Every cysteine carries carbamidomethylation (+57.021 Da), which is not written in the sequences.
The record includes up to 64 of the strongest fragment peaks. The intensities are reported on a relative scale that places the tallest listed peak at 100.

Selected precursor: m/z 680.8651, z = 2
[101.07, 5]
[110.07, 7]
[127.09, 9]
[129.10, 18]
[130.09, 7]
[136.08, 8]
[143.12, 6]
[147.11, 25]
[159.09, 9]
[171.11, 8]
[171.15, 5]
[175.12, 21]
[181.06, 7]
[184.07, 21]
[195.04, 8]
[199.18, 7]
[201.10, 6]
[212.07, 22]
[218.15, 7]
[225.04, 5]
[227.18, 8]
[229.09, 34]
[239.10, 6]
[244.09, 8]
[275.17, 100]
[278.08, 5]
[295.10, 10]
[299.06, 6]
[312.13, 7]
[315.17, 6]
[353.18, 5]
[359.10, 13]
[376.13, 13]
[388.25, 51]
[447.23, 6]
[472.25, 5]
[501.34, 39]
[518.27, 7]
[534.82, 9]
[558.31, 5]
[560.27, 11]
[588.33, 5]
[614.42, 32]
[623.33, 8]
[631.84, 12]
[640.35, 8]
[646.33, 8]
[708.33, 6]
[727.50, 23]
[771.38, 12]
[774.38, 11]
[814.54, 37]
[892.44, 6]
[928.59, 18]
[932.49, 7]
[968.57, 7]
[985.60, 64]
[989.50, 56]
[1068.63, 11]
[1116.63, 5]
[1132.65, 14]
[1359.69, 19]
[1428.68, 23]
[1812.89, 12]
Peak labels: y1+ +K 147.11, y2+ +A 218.15, y3+ +G 275.17, y4+ +I 388.25, y5+ +L 501.34, y6+ +L 614.42, y7+ +L 727.50, y8+ +S 814.54, y9+ +N 928.59, y10+ +G 985.60, y11+ +M[+15.9949] 1132.65, b2+ +NN 229.09, b3+ +M[+15.9949] 376.13, y1-H2O+ 129.10, y1-NH3+ 130.09, y10-NH3+ 968.57, y11-CH4SO+ 1068.63, y11-NH3++ 558.31, b2-NH3+ 212.07, b3-CH4SO+ 312.13, b3-NH3+ 359.10, a2+ 201.10, IG-CO internal 143.12, IG internal 171.11, LL-CO internal 199.18, LL internal 227.18, NSL internal 315.17
Potential peptides:
1. NNM[+15.9949]GNSLLLIGAK (99%)
PTMs: oxidation on M3 | Matched intensity: 61% | Cleavages seen: 11 of 12 | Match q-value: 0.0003 | Measured neutral mass: 1359.716 Da

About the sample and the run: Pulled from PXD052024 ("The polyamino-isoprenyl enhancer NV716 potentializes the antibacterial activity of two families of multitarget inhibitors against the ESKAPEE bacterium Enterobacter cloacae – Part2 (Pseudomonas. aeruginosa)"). The sample originates from Pseudomonas aeruginosa BWHPSA046. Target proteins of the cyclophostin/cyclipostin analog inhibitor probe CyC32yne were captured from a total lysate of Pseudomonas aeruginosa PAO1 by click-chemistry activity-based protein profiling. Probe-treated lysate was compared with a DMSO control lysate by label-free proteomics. Sample conditions: strain: PAO1; material: total cell lysate; extract: streptavidin enrichment of desthiobiotin-clicked proteins. The protease used was trypsin. Instrument = Q Exactive Plus. Fragments with a clear isotope pattern were recalculated as singly charged ions.